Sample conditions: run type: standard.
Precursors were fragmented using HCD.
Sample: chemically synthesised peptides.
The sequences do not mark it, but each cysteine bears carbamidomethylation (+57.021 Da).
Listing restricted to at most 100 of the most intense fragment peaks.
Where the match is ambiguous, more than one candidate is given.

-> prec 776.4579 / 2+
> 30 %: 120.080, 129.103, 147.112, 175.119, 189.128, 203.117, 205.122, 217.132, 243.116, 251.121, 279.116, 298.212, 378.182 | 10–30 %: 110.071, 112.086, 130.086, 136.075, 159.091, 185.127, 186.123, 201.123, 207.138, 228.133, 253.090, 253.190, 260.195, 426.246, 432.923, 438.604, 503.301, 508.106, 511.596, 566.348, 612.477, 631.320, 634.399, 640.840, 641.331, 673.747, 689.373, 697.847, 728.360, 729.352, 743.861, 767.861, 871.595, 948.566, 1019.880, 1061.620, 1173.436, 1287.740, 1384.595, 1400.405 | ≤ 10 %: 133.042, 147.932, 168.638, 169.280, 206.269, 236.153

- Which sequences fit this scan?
  FMVLLWKNFILK
Posterior probability: 99%

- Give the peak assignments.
  120.080 (imm. F); 129.103 (y1-18); 130.086 (y1-17); 147.112 (y1); 159.091 (imm. W); 251.121 (a2); 260.195 (y2); 279.116 (b2); 378.182 (b3); 634.399 (y5); 948.566 (y7)

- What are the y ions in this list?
  y1, y2, y5 and y7.

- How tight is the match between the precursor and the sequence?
  Theoretical m/z 776.4596; mass error -2.2 ppm.